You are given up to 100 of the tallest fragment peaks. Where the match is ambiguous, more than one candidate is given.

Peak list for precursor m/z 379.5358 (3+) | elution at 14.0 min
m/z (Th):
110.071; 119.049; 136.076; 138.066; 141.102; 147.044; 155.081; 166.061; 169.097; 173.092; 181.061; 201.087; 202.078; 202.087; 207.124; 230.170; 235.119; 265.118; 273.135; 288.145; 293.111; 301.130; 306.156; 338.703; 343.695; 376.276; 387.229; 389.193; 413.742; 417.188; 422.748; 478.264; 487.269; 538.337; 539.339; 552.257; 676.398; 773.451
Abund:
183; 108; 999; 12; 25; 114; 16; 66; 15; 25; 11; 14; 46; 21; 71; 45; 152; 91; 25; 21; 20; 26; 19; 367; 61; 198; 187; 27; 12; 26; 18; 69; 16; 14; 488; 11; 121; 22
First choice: YEAPHYK(tmt), very strong, 99%
Formula: C51[13C]4H78N11[15N]O14 | Calculated mass: 1135.5865 Da | Error: -0.8 ppm | Share of listed intensity explained: 85% | Bond coverage: 6 of 6 | Measured neutral mass: 1135.586 Da | Order not shown by the fragments: none
Peak identities: 110.071 [H immonium] | 136.076 [Y immonium] | 141.102 [AP-CO internal] | 169.097 [AP internal] | 173.092 [EA-CO internal] | 201.087 [EA internal] | 207.124 [PH-CO internal] | 230.170 [cleaved tag] | 235.119 [PH internal] | 265.118 [a2] | 273.135 [HY-CO internal] | 293.111 [b2] | 301.130 [HY internal] | 306.156 [APH internal] | 338.703 [y3^2] | 376.276 [y1] | 387.229 [y4^2] | 422.748 [y5^2] | 478.264 [y6-H2O^2] | 487.269 [y6^2] | 539.339 [y2] | 676.398 [y3] | 773.451 [y4]

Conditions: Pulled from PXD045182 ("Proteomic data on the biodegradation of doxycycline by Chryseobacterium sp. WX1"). In terms of species, the sample is from Chryseobacterium sp. P567. Sample details: strain: WX1; material: cells; time: 24 h; medium: doxycycline degradation medium. Proteins were subjected to digestion with trypsin. The instrument was Orbitrap Exploris 480, and the fragmentation method was HCD.